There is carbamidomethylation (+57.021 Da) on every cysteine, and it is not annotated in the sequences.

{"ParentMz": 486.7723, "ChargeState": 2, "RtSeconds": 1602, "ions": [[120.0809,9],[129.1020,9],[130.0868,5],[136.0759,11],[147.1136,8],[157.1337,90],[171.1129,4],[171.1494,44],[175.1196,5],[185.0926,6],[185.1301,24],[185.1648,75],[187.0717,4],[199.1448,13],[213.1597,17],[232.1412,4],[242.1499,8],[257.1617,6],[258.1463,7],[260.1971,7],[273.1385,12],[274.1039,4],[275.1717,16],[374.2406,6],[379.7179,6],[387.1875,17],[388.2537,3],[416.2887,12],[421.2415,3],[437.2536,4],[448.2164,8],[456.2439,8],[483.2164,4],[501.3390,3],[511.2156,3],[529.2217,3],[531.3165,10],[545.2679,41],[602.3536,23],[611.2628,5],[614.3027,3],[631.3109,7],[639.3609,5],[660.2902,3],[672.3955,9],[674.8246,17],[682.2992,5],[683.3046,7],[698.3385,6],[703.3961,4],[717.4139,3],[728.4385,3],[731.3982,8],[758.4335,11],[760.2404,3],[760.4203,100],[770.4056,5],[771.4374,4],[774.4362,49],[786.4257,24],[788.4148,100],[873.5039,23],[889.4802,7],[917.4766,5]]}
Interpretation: ALGEAN[+0.9840]GVLK - high
Elemental formula: C42H73N11O15
Calculated mass: 971.5288 Da
Precursor error: +1.3 ppm
Bond coverage: 7 of 9
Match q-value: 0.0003
Measured neutral mass: 971.530 Da
Stretches of unproven order: A1-L2, G7-V8
Fragment matches:
ion	m/z
y1-H2O	129.1020
y1-NH3	130.0868
y1	147.1136
a2	157.1337
b2	185.1301
b3	242.1499
y2	260.1971
y4	416.2887
y5	531.3165
y6	602.3536
y7	731.3982
y8-H2O	770.4056
y8	788.4148

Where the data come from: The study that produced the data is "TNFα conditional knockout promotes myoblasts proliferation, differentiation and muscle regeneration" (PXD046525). The biological source of the sample is Mus musculus. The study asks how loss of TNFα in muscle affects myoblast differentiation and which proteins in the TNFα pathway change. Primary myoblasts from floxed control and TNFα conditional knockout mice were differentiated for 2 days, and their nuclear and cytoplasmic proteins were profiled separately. Enzyme used for proteolysis: trypsin. Spectra were acquired by HCD fragmentation; the instrument was Orbitrap Exploris 480.